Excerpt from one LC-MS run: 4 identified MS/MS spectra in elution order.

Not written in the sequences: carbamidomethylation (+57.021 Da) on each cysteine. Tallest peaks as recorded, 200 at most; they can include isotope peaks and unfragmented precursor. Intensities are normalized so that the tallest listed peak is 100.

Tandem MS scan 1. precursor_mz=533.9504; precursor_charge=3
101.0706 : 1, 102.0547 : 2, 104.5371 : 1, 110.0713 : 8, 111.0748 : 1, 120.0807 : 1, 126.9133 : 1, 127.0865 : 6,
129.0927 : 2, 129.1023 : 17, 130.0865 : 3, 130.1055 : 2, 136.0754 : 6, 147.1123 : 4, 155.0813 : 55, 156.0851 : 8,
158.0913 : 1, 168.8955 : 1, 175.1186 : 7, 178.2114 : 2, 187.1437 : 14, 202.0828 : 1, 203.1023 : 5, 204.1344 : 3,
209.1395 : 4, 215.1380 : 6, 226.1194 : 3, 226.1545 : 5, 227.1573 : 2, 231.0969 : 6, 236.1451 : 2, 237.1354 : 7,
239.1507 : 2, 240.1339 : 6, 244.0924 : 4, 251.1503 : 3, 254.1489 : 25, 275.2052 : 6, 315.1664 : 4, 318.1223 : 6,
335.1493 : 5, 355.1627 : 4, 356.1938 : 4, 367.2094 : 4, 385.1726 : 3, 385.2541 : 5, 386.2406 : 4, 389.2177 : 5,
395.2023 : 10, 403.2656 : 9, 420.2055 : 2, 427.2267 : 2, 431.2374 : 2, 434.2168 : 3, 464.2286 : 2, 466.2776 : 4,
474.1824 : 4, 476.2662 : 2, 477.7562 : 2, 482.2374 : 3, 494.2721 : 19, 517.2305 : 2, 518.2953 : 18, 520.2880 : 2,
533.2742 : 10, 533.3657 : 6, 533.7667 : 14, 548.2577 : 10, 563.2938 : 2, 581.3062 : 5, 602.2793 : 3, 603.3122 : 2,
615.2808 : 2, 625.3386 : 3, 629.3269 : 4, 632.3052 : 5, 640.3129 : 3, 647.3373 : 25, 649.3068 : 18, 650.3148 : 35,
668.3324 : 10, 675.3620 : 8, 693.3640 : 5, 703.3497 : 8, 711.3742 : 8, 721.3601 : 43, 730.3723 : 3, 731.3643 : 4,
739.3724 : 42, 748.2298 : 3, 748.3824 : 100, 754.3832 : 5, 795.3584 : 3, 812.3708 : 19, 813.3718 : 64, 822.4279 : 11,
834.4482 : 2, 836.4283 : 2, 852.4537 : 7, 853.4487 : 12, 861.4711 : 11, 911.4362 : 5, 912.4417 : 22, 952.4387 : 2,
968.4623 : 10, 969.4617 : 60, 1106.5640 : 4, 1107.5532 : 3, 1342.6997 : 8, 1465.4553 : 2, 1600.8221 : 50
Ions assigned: 101.0706 -> immonium Q; 102.0547 -> immonium E; 110.0713 -> immonium H; 111.0748 -> immonium H isotope; 129.1023 -> y1-H2O; 130.0865 -> y1-NH3; 130.1055 -> y1-H2O isotope; 147.1123 -> y1; 187.1437 -> int IT-CO; 203.1023 -> int TE-CO; 209.1395 -> int HV-CO; 215.1380 -> int IT; 231.0969 -> int TE; 237.1354 -> int HV; 240.1339 -> b3-H2O; 244.0924 -> int DQ; 251.1503 -> int IH; 275.2052 -> y2; 315.1664 -> y5-H2O++; 367.2094 -> a4; 385.2541 -> y3-H2O; 386.2406 -> y3-NH3; 395.2023 -> b4; 403.2656 -> y3; 431.2374 -> y7++; 466.2776 -> a5; 474.1824 -> int TEDQ; 476.2662 -> b5-H2O; 494.2721 -> b5; 518.2953 -> y4; 563.2938 -> b6-H2O; 581.3062 -> b6; 603.3122 -> y11++; 629.3269 -> y5-H2O; 647.3373 -> y5; 650.3148 -> b7-H2O; 668.3324 -> b7; 711.3742 -> a8; 721.3601 -> b8-H2O; 730.3723 -> y6-H2O; 731.3643 -> y6-NH3; 739.3724 -> b8; 748.3824 -> y6; 834.4482 -> b9-H2O; 852.4537 -> b9; 861.4711 -> y7; 1106.5640 -> y10; 1342.6997 -> y12
Peptide matches:
1) GSIHVSSAITEDQKK (0.99)

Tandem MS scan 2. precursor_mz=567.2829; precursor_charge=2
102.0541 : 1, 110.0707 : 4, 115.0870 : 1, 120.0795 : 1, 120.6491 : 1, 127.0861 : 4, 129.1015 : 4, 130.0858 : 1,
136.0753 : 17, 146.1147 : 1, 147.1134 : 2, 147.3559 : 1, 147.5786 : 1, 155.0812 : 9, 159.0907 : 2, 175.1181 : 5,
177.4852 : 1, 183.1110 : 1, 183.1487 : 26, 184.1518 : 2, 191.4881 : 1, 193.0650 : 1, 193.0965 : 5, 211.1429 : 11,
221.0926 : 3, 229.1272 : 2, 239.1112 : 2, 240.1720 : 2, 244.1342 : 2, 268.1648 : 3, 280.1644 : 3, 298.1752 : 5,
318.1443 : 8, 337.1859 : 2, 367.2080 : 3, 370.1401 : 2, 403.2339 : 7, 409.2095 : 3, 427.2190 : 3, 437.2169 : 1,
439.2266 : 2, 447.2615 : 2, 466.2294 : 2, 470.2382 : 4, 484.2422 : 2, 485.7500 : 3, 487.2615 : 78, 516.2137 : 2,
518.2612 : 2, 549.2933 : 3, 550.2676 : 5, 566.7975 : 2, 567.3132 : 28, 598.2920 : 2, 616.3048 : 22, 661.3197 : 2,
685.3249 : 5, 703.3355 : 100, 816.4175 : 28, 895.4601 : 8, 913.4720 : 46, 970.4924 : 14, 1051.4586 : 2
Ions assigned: 102.0541 -> immonium E; 127.0861 -> int GP-CO; 136.0753 -> immonium Y; 155.0812 -> int GP; 175.1181 -> y1; 183.1487 -> int PL-CO; 184.1518 -> int PL-CO isotope; 193.0965 -> a2; 211.1429 -> int PL; 221.0926 -> b2; 229.1272 -> y2-NH3; 244.1342 -> y5++; 268.1648 -> int GPL; 280.1644 -> int PLS-H2O; 298.1752 -> int PLS; 318.1443 -> b3; 427.2190 -> int PLSE; 470.2382 -> y5-NH3; 485.7500 -> y10++; 487.2615 -> y5; 518.2612 -> b5; 598.2920 -> y6-H2O; 616.3048 -> y6; 685.3249 -> y7-H2O; 703.3355 -> y7; 816.4175 -> y8; 895.4601 -> y9-H2O; 913.4720 -> y9; 970.4924 -> y10
Peptide matches:
1) YGPLSEPGSAR (0.99)

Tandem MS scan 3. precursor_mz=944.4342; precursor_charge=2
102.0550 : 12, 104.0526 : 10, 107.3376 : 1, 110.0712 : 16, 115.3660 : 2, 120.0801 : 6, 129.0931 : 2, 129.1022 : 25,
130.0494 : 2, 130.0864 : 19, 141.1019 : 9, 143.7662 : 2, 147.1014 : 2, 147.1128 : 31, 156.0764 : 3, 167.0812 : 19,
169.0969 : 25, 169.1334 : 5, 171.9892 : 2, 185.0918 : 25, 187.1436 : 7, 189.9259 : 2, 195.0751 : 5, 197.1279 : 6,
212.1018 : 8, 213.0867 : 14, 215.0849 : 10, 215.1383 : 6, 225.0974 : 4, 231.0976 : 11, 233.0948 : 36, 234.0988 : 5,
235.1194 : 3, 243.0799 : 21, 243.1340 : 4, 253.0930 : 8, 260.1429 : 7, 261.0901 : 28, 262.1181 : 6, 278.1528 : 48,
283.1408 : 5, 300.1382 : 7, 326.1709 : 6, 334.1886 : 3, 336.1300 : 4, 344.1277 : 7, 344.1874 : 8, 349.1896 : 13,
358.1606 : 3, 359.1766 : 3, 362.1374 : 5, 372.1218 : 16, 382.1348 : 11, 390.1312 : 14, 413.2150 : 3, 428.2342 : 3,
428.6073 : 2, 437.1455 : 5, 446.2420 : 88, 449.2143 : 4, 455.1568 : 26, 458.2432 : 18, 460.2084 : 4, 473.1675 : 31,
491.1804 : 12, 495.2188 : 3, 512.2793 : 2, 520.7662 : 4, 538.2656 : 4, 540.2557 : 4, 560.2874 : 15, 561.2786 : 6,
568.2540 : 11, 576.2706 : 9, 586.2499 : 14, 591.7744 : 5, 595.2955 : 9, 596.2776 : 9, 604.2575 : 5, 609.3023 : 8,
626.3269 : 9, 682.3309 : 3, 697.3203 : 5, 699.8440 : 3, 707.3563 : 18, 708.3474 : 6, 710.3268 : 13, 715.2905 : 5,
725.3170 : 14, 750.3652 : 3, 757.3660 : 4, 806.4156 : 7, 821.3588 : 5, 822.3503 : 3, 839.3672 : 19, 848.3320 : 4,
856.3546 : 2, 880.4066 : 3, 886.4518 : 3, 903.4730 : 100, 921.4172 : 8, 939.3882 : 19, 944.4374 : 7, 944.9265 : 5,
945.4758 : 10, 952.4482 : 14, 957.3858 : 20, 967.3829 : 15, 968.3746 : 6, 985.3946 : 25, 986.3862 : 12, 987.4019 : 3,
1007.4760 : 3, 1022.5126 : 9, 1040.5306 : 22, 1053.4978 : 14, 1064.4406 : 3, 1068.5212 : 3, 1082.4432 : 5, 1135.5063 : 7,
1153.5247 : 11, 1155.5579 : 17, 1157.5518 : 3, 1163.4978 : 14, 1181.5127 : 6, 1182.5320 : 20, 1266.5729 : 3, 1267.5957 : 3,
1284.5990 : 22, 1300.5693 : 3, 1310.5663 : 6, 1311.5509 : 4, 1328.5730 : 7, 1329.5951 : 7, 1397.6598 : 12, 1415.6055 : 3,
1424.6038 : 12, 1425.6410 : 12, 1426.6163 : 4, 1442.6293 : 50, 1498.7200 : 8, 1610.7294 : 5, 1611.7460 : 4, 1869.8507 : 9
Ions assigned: 102.0550 -> a1; 104.0526 -> immonium M; 110.0712 -> immonium H; 120.0801 -> immonium F; 129.1022 -> y1-H2O; 130.0864 -> y1-NH3; 141.1019 -> int PA-CO; 147.1128 -> y1; 169.0969 -> int PA; 169.1334 -> int PV-CO; 187.1436 -> int TL-CO; 197.1279 -> int PV; 212.1018 -> int NP; 213.0867 -> int ET-H2O; 215.1383 -> int TL; 225.0974 -> int DH-CO; 231.0976 -> int ET; 233.0948 -> a2; 234.0988 -> a2 isotope; 235.1194 -> int HP; 243.0799 -> b2-H2O; 243.1340 -> int LE; 253.0930 -> int DH; 260.1429 -> y2-H2O; 261.0901 -> b2; 262.1181 -> int FN; 278.1528 -> y2; 283.1408 -> int NPA; 300.1382 -> int PAM; 334.1886 -> int HPV; 349.1896 -> y3; 358.1606 -> int LED; 362.1374 -> a3; 372.1218 -> b3-H2O; 382.1348 -> int EDH; 390.1312 -> b3; 428.2342 -> y4-H2O; 446.2420 -> y4; 449.2143 -> int DHPV; 473.1675 -> b4-H2O; 491.1804 -> b4; 495.2188 -> int LEDH; 520.7662 -> y9++; 560.2874 -> y5; 576.2706 -> a5; 586.2499 -> b5-H2O; 604.2575 -> b5; 626.3269 -> int PVFNPA; 707.3563 -> y6; 715.2905 -> b6-H2O; 806.4156 -> y7; 848.3320 -> b7; 886.4518 -> y8-NH3; 903.4730 -> y8; 944.4374 -> prec++; 967.3829 -> b8-H2O; 985.3946 -> b8; 1040.5306 -> y9; 1064.4406 -> b9-H2O; 1082.4432 -> b9; 1155.5579 -> y10; 1163.4978 -> b10-H2O; 1181.5127 -> b10; 1284.5990 -> y11; 1310.5663 -> b11-H2O; 1328.5730 -> b11; 1424.6038 -> b12-H2O; 1442.6293 -> b12; 1498.7200 -> y13; 1610.7294 -> b14; 1611.7460 -> b14 isotope
Peptide matches:
1) EMETLEDHPVFNPAMK (0.99)

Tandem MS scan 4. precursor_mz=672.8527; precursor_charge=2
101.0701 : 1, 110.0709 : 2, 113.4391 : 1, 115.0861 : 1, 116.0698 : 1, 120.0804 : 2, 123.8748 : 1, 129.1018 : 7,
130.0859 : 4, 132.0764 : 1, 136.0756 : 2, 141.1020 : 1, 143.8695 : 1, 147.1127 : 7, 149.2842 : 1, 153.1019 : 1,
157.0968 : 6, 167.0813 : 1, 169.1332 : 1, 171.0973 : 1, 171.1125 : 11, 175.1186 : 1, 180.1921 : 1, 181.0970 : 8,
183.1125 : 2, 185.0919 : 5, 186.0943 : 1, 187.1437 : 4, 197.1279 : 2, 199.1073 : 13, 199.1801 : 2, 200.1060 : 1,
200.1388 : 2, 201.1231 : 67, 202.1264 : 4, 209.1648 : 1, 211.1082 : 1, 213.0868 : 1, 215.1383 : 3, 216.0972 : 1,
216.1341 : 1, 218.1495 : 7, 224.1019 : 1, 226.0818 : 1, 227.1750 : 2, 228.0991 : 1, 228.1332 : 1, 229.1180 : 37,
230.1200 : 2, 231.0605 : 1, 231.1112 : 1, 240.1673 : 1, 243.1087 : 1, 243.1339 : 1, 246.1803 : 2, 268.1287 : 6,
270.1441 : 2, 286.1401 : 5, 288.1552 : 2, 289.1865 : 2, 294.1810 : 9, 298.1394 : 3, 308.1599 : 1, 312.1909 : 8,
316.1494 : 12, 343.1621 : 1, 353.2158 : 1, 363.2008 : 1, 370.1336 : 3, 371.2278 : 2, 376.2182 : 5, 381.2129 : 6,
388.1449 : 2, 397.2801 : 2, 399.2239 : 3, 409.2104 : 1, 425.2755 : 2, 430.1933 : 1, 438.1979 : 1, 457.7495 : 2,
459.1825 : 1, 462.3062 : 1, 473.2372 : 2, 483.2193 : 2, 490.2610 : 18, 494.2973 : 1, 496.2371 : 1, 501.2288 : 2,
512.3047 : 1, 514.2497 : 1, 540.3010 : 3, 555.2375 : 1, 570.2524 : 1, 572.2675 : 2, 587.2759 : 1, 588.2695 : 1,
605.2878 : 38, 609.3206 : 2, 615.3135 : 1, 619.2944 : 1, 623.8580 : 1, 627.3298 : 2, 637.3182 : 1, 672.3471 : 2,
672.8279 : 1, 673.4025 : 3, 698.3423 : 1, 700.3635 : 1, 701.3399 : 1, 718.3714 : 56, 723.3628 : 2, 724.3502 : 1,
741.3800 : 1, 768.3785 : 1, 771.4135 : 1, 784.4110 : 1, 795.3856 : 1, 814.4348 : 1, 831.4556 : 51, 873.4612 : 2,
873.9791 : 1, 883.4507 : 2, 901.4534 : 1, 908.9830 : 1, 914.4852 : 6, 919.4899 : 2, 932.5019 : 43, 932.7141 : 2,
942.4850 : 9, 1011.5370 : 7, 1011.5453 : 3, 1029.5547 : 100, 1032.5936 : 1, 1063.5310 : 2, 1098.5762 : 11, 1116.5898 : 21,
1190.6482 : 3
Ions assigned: 129.1018 -> y1-H2O; 130.0859 -> y1-NH3; 147.1127 -> y1; 157.0968 -> int SP-CO; 167.0813 -> int SP-H2O; 171.1125 -> int PT-CO; 181.0970 -> int PT-H2O; 185.0919 -> int SP; 186.0943 -> int SP isotope; 187.1437 -> int TL-CO; 197.1279 -> int TL-H2O; 199.1073 -> int PT; 199.1801 -> int LI-CO; 200.1388 -> y2-H2O; 201.1231 -> a2; 202.1264 -> a2 isotope; 211.1082 -> b2-H2O; 215.1383 -> int TL; 218.1495 -> y2; 227.1750 -> int LI; 229.1180 -> b2; 230.1200 -> b2 isotope; 268.1287 -> int SPT-H2O; 286.1401 -> int SPT; 288.1552 -> a3; 289.1865 -> y3; 294.1810 -> int PTL-H2O; 298.1394 -> b3-H2O; 312.1909 -> int PTL; 316.1494 -> b3; 343.1621 -> int IDN; 376.2182 -> y4; 388.1449 -> int DNSA; 399.2239 -> int LSPT; 425.2755 -> int PTLI; 430.1933 -> int IDNS; 457.7495 -> y9-H2O++; 473.2372 -> y5-NH3; 490.2610 -> y5; 496.2371 -> b5-H2O; 514.2497 -> b5; 540.3010 -> int PTLID; 587.2759 -> y6-H2O; 605.2878 -> y6; 609.3206 -> b6-H2O; 627.3298 -> b6; 700.3635 -> y7-H2O; 701.3399 -> y7-NH3; 718.3714 -> y7; 814.4348 -> y8-NH3; 831.4556 -> y8; 914.4852 -> y9-H2O; 932.5019 -> y9; 1011.5453 -> y10-H2O; 1029.5547 -> y10; 1098.5762 -> y11-H2O; 1116.5898 -> y11
Peptide matches:
1) DLSPTLIDNSAAK (0.99)

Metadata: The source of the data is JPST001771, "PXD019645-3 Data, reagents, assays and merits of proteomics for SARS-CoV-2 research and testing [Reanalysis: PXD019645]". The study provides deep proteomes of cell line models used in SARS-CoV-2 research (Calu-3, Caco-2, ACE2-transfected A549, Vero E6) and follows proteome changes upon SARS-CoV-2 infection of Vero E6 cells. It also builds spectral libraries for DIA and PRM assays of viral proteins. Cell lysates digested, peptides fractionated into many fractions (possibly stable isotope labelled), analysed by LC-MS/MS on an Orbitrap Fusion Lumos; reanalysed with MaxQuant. The sample: material: cells. The protease here was trypsin. Spectrometer: Orbitrap Fusion Lumos.